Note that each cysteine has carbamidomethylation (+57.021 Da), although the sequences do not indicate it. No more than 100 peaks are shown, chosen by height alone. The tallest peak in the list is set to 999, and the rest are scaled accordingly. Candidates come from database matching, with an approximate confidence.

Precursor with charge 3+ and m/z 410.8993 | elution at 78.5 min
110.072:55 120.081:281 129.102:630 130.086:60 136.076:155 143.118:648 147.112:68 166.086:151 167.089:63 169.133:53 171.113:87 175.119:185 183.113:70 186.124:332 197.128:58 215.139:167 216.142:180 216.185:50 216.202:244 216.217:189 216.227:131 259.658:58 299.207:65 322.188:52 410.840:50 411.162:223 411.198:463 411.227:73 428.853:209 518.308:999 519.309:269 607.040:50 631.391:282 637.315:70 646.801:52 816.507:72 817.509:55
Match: AVDEGKIPVFR
ID confidence: very high, 99%
Modifications: none | Chemical formula: C56H91N15O16 | Intensity explained: 51% | Bond coverage: 6 of 10 | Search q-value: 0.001 | Observed mass: 1229.676 Da | Residues whose order the peaks leave open: A1-V2, D3-E4, G5-K6, P8-V9
Marked peaks:
120.081  immonium F
143.118  a2
169.133  PV-CO internal
171.113  b2
175.119  y1
186.124  GK internal
197.128  PV internal
259.658  y4^2
299.207  GKI internal
322.188  y2
518.308  y4
519.309  y4 13C
631.391  y5
816.507  y7
817.509  y7 13C

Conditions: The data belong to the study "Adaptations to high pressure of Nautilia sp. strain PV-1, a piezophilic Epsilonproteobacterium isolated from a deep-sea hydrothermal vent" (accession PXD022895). The sample was sourced from Nautilia sp. PV-1. Digested with trypsin. Spectrometer: Q Exactive HF.